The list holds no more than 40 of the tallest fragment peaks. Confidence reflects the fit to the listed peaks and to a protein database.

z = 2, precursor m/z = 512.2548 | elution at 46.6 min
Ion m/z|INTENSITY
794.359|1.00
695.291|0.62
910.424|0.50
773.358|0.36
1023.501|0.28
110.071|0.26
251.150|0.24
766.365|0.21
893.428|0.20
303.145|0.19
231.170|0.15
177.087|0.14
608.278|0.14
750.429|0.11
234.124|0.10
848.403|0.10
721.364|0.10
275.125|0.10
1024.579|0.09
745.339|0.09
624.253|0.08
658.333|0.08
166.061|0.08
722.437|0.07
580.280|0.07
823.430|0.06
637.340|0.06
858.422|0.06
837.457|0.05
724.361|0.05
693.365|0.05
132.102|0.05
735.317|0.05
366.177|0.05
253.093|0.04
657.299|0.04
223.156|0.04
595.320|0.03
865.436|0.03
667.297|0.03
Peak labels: 303.145 is y2+ +HF | 658.333 is y7+ | 773.358 is y8+ +D | 910.424 is y9+ +H | 251.150 is b2+ +IH | 366.177 is b3+ +D | 721.364 is b8+ | 858.422 is b9+ +H | 223.156 is a2+ | 693.365 is a8+ | 1023.501 is precursor+ | 110.071 is immonium H
Suggested sequence: IHDGAAGVHF (prob. 0.99)
Modified residues: none; Formula: C46H66N14O13; Calculated mass: 1022.4934 Da; Mass error: +1.6 ppm; Explained intensity: 36%; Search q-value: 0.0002; Protein match: Heterogeneous nuclear ribonucleoprotein F (HNRNPF, P52597); Precursor neutral mass: 1022.495 Da

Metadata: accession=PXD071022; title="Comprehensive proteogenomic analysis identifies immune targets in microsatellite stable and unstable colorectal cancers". Organism: Homo sapiens. The sample: material: primary tumor tissue (colon); clinical group: colorectal adenocarcinoma; extract: HLA class I peptides (W6/32 immunoprecipitation). The peptides were measured without protease digestion. Spectra were acquired on Orbitrap Ascend.